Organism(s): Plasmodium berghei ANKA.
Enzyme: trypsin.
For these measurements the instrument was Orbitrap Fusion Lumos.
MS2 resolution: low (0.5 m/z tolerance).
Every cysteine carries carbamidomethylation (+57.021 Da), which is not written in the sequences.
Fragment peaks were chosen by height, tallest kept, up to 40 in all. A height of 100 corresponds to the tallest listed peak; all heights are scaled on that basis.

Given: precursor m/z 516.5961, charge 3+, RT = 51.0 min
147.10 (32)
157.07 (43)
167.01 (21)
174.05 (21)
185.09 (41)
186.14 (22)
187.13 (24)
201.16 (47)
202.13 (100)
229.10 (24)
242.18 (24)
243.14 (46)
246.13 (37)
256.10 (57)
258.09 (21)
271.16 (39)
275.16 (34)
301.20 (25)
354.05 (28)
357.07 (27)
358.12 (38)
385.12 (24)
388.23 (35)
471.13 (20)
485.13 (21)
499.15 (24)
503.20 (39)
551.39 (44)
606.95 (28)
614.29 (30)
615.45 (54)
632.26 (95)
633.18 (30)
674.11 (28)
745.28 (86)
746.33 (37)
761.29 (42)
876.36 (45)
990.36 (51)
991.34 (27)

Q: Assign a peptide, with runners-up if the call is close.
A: SNVEQNMIEDLKK
Assignment confidence: 0.99
Competing matches: none in contention

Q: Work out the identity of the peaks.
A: 147.10 = y1, 174.05 = a2, 202.13 = b2, 258.09 = y2-NH3, 275.16 = y2, 301.20 = b3, 388.23 = y3, 485.13 = y4-H2O, 503.20 = y4, 632.26 = y5, 633.18 = y5 13C, 674.11 = y11^2+, 745.28 = y6, 746.33 = y6 13C, 876.36 = y7, 990.36 = y8, 991.34 = y8 13C

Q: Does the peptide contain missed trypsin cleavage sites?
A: Cleavage did not occur after K12; the total is 1.

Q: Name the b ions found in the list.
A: b2 and b3.

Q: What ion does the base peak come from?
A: The annotation at m/z 202.13 is b2, which stands for the first 2 residues (SN), charge 1+.

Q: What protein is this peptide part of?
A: Tryptophan-rich protein (PBANKA_0623300, A0A509AJW4), residues 205 to 217.